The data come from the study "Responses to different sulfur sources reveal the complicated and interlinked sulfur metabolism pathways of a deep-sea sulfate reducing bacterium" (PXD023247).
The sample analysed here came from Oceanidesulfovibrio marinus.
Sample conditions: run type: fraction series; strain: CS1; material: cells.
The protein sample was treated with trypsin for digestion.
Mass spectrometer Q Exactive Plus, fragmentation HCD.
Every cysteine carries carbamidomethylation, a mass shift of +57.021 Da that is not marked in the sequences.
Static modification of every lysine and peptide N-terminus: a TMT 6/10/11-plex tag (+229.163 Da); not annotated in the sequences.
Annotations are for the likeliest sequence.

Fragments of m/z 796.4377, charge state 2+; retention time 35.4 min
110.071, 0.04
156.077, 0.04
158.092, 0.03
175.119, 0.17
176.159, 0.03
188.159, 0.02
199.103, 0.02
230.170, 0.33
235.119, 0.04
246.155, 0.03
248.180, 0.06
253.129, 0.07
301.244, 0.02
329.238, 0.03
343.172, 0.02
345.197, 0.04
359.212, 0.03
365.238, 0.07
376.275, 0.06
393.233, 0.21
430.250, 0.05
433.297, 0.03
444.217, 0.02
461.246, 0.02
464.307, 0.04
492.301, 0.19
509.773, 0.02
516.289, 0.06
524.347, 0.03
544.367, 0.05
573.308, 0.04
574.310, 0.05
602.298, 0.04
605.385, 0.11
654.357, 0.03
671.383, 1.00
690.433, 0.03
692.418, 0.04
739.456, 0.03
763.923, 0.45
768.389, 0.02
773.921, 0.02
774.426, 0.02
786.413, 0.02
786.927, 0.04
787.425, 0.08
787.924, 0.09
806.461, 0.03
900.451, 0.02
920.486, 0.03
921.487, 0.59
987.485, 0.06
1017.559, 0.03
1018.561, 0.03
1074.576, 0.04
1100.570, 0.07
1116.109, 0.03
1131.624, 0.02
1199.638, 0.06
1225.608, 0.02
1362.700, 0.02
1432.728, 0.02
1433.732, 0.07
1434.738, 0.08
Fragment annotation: 175.12: y1, 246.16: y2, 461.25: y4, 671.38: y6, 786.41: y7, 900.45: y8, 987.49: y9, 1100.57: y10, 1199.64: y11, 393.23: b1, 492.30: b2, 605.39: b3, 692.42: b4, 806.46: b5, 921.49: b6, 1131.62: b8, 158.09: y1-17, 343.17: y3-17, 444.22: y4-17, 654.36: y6-17, 365.24: a1, 464.31: a2, 787.43: p-18^2, 787.92: p-17^2, 230.17: whole tag
Top hit: YVLSNDPLTNAR [0.99]
PTMs: only the fixed ones | Molecular formula: C67[13C]4H115N18[15N]O22 | Intensity explained: 64% | Cleavages seen: 9 of 11 | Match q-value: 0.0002 | Protein's organism: Oceanidesulfovibrio marinus | Measured neutral mass: 1590.861 Da | Order not shown by the fragments: P7-L8, T9-N10